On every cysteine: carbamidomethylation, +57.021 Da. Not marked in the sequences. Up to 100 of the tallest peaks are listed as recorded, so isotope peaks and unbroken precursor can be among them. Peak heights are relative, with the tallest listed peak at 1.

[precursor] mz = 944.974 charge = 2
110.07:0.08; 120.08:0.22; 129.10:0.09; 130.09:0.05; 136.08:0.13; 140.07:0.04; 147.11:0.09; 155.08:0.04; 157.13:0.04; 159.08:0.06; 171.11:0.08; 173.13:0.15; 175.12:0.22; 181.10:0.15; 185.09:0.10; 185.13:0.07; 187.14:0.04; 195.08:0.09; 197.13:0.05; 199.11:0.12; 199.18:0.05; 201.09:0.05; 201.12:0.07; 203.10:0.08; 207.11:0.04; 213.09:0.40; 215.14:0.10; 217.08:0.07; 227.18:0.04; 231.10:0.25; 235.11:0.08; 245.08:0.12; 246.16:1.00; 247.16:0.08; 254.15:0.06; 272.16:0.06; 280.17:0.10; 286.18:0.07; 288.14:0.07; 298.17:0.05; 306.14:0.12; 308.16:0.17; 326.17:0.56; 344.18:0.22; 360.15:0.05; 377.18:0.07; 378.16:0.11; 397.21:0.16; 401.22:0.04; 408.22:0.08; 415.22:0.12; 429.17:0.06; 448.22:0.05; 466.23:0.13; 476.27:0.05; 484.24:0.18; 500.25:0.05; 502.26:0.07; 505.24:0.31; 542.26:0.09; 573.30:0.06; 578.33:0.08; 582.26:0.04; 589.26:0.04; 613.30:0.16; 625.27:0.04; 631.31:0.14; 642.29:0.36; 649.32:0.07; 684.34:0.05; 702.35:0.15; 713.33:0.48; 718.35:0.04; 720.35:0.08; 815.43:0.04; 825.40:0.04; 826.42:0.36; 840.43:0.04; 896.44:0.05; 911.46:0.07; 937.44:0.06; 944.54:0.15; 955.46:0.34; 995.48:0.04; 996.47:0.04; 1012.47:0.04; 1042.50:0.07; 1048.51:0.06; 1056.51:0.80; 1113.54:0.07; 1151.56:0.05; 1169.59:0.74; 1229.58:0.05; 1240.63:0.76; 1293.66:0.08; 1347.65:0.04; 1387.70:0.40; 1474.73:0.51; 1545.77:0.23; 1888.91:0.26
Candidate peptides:
  ETLASFALTEIAHGSDAR (0.99)
Modifications: none | Elemental formula: C81H129N23O29 | Theoretical neutral mass: 1887.9327 Da | Matched intensity: 71% | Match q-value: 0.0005 | Species: Spodoptera frugiperda
Fragment assignments: y2 = 246.16; y10 = 1056.51; y12 = 1240.63; y11 = 1169.59; b3-18 = 326.17; y14 = 1474.73; y7 = 713.33; y13 = 1387.70; b2-18 = 213.09; y6 = 642.29; y8 = 826.42; y9 = 955.46; y5 = 505.24; b2 = 231.10; y15 = 1545.77; y1 = 175.12; b3 = 344.18; imm(F) = 120.08; b5-18 = 484.24; b4-18 = 397.21; b7-18 = 702.35; b6-18 = 631.31; b4 = 415.22; int(ASF) = 306.14; int(TL) = 215.14; y2 13C = 247.16; int(SF) = 235.11; b7 = 720.35; imm(H) = 110.07; a2 = 203.10; int(ASFA) = 377.18; int(LA) = 185.13; int(TLA) = 286.18; b6 = 649.32; int(ASF-18) = 288.14; y9-18 = 937.44; int(LAS-18) = 254.15; int(AS) = 159.08; int(LAS) = 272.16; y4 = 448.22; int(TL-18) = 197.13; int(TL-28) = 187.14; b8-18 = 815.43; y6-17 = 625.27; int(LA-28) = 157.13; int(SF-28) = 207.11

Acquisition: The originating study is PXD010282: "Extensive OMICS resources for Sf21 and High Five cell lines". Species in the dataset: Spodoptera frugiperda and Trichoplusia ni. Recorded for this sample: strain: Sf21; material: cells; extract: tryptic peptides, high pH reversed-phase prefractionated; method: MaxQuant Andromeda peak list, HCD FTMS. Peptides were generated by digestion with trypsin. Fragment m/z values are singly charged equivalents where a charge could be assigned, and as recorded otherwise.